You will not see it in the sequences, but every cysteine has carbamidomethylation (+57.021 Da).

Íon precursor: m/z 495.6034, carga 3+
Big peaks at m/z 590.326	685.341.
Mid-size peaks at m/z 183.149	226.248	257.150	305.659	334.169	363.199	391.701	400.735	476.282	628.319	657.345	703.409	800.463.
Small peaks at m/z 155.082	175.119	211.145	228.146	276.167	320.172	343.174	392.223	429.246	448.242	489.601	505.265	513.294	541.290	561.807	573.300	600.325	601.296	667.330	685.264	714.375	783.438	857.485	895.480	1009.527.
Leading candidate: RAPS(-h2o)FSGPLNLSTR - 65%; or RAPSFS(-h2o)GPLNLSTR - 20%
Precursor neutral mass: 1483.788 Da
Fragment assignments, taking the likeliest candidate: y1 = 175.12, y2 = 276.17, y3 = 363.20, y4 = 476.28, y5 = 590.33, y6 = 703.41, y7 = 800.46, y7++ = 400.74, y8 = 857.49, y8++ = 429.25, b2 = 228.15, b5 = 541.29, b6 = 628.32, b7 = 685.34, b7++ = 343.17, b8++ = 391.70, b9 = 895.48, b9++ = 448.24, b10 = 1009.53, b10++ = 505.27, b11++ = 561.81, y5-NH3 = 573.30, y7-NH3 = 783.44, y7-NH3++ = 392.22, b6-H2O++ = 305.66, b7-H2O = 667.33, b7-H2O++ = 334.17, a5 = 513.29, a6 = 600.33, a7 = 657.35, prec-H2O+++ = 489.60, int(GP) = 155.08, int(PL-CO) = 183.15, int(PL) = 211.15

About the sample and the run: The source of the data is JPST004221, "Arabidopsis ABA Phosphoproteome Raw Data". The sample was prepared from Arabidopsis thaliana. The sample: strain: Col-0; genotype: wild type; material: root; treatment: abscisic acid (ABA); dose: 50 µM; time: 0 min; extract: phosphopeptide enrichment (HAMMOC). The protein sample was treated with trypsin for digestion. Instrument = Q Exactive; fragmentation = HCD.